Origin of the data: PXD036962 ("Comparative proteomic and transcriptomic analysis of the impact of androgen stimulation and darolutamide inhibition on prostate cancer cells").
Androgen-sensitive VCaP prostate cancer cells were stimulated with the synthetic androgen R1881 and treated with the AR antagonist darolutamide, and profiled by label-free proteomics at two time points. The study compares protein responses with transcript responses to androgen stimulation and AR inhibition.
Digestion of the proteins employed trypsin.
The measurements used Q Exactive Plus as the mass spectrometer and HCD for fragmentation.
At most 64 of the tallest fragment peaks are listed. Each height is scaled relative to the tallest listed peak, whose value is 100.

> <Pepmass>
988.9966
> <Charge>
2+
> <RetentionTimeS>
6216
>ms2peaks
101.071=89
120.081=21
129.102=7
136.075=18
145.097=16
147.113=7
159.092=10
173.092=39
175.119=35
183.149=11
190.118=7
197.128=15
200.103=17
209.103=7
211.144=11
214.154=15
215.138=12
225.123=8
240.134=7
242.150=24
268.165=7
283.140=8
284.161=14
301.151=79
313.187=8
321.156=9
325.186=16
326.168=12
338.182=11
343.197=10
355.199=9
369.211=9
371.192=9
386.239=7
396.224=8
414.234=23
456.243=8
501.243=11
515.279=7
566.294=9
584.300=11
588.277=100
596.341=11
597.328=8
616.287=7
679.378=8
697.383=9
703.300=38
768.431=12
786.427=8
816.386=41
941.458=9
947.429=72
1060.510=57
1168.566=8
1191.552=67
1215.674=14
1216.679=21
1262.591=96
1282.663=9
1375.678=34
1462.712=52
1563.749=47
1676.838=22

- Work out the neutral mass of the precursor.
  The value is 1975.979 Da, the product of (m/z − 1.00728) and 2.

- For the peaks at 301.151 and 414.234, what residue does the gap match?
  Gap: 113.083 | Match: leucine or isoleucine (L/I) | Residue mass: 113.084

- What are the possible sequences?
  TAQLTSLAMLMLDSYYR
How sure: almost certain

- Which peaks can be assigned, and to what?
  101.071: imm(Q) | 136.075: imm(Y) | 145.097: a2 | 173.092: b2 | 175.119: y1 | 197.128: internal LT-H2O | 200.103: internal AQ | 214.154: internal QL-CO | 215.138: internal LT | 242.150: internal QL | 283.140: b3-H2O | 301.151: b3 | 313.187: internal AQL | 321.156: y2-NH3 | 325.186: internal QLT-H2O | 338.182: y2 | 343.197: internal QLT | 386.239: a4 | 396.224: b4-H2O | 414.234: b4 | 501.243: y3 | 515.279: b5 | 584.300: b6-H2O | 588.277: y4 | 697.383: b7-H2O | 703.300: y5 | 768.431: b8-H2O | 786.427: b8 | 816.386: y6 | 947.429: y7 | 1060.510: y8 | 1191.552: y9 | 1262.591: y10 | 1375.678: y11 | 1462.712: y12 | 1563.749: y13 | 1676.838: y14

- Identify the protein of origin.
  Phosphatidylinositol-3-phosphate phosphatase MTMR1 (MTMR1, Q13613), residues 445 to 461.

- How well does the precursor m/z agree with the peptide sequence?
  The m/z should be 988.9946 in theory, so the error is +2.0 ppm.

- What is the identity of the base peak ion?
  m/z 588.277 is due to y4, that is, the last 4 residues (SYYR), charge 1+.

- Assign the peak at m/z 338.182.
  That peak, m/z 338.182, is y2: the last 2 residues (YR), charge 1+.